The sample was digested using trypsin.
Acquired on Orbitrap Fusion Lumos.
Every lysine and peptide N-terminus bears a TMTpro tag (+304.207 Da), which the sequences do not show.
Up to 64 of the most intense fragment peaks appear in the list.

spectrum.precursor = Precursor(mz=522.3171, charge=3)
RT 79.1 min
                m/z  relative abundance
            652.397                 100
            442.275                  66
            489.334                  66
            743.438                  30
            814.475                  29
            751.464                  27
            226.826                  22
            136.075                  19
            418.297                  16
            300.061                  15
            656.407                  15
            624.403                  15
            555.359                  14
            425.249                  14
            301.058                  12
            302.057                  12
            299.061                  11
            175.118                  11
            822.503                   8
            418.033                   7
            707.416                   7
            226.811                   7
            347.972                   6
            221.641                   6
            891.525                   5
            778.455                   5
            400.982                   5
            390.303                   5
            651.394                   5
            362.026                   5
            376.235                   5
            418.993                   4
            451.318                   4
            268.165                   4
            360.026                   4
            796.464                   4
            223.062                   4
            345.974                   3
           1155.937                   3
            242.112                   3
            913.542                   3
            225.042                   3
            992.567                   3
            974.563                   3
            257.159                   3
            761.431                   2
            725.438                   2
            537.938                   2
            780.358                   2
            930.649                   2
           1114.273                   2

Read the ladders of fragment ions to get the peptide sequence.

Precursor (3+) at m/z 522.3171: neutral mass 1563.929 Da.

The y series goes from the C-terminus, and its starting value is water plus a proton (19.018):
y1 175.118: +156.100 = R
y ion 442.275: +267.157 = an unassigned stretch
y ion 555.359: +113.084 = L/I
y ion 656.407: +101.048 = T
y ion 743.438: +87.031 = S
y ion 814.475: +71.037 = A
y ion 913.542: +99.067 = V
The last y ion falls 651.39 short of MH+, which corresponds to an unassigned stretch

From the N-terminus, the b series, with one proton (1.007) as its origin:
b1 418.297: +417.290 = L/I with the terminal +304.21
b2 489.334: +71.037 = A
b3 652.397: +163.063 = Y
b4 751.464: +99.067 = V
b5 822.503: +71.039 = A

From these steps alone: LAYVASTL[267.157]R. L is written for L/I.

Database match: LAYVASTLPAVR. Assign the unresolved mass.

267.157 = PAV (calculated 267.158)
Whole peptide: calculated 1563.931 Da, measured 1563.929.

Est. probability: 0.99
Peaks accounted for: y1 at 175.118, y4 at 442.275, y4++ at 221.641, y5 at 555.359, y6 at 656.407, y7 at 743.438, y8 at 814.475, y9 at 913.542, b1 at 418.297, b2 at 489.334, b3 at 652.397, b4 at 751.464, b5 at 822.503, y2-NH3 at 257.159, y4-NH3 at 425.249, y8-H2O at 796.464, b6-H2O at 891.525, b7-H2O at 992.567, a1 at 390.303, a3 at 624.403, int PAV at 268.165, imm Y at 136.075